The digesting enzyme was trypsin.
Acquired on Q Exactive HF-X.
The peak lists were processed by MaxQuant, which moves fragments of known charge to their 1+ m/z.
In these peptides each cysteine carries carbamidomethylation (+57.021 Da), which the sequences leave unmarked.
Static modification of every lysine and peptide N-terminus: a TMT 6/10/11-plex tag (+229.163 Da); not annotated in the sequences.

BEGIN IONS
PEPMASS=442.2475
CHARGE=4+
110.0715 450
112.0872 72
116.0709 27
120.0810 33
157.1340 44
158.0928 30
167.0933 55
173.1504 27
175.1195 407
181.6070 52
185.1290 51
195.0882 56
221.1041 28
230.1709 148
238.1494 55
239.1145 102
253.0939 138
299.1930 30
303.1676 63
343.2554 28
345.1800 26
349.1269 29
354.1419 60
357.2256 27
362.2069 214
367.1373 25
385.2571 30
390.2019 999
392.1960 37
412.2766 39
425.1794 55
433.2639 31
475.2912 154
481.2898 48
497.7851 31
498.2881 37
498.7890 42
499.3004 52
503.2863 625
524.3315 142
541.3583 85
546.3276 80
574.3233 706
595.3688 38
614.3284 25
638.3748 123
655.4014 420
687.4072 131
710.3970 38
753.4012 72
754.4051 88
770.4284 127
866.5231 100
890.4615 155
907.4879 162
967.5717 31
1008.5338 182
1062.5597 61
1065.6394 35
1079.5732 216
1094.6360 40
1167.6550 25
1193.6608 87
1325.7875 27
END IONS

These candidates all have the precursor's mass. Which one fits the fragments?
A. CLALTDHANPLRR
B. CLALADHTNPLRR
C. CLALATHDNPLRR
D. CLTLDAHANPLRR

CLALATHDNPLRR, listed as C. The number of matched b and y ions is 8 for A, 9 for B, 12 for C and 5 for D.

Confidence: very strong, 99%
Peak assignments: 390.2019: b1, 574.3233: b3, 503.2863: b2, 110.0715: Imm-H, 655.4014: y5, 175.1195: y1, 1079.5732: y9, 362.2069: a1, 1008.5338: y8, 907.4879: y7, 890.4615: y7-NH3, 475.2912: a2, 230.1709: tag ion, 524.3315: y4-NH3, 253.0939: internal HD, 687.4072: b4, 770.4284: y6, 638.3748: y5-NH3, 239.1145: internal TH, 541.3583: y4, 546.3276: a3, 753.4012: y6-NH3, 112.0872: Imm-R-NH3, 303.1676: y7³⁺, 354.1419: internal THD, 425.1794: internal ATHD, 185.1290: internal LA, 481.2898: internal NPLR, 157.1340: internal LA-CO, 158.0928: y1-NH3, 221.1041: internal TH-H2O, 367.1373: internal HDN